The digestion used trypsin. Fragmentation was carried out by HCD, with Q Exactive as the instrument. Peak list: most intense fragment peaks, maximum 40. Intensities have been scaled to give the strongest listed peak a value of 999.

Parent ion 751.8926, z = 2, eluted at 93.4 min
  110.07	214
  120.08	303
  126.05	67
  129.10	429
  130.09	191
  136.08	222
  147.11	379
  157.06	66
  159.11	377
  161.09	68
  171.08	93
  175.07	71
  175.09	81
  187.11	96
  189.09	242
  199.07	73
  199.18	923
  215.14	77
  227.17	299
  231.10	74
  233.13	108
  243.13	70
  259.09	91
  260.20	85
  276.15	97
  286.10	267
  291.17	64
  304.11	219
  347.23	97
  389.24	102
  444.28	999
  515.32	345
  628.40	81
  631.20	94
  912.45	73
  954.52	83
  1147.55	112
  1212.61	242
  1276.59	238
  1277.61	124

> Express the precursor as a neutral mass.
In daltons, 1501.771, from (m/z − 1.00728) × 2.

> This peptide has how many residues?
The peptide has 13 residues.

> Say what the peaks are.
147.11 [y1 +K], 260.20 [y2 +L], 347.23 [y3 +S], 444.28 [y4 +P], 515.32 [y5 +A], 628.40 [y6 +L], 1147.55 [y10], 227.17 [b2 +LI], 129.10 [y1-H2O], 130.09 [y1-NH3], 954.52 [y9-CH4SO], 1212.61 [y11-CH4SO], 199.18 [a2], 215.14 [int. IE-CO], 231.10 [int. EE-CO], 243.13 [int. IE], 259.09 [int. EE]

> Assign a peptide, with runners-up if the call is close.
LIEEENM(+15.99)LAPSLK, probability 99%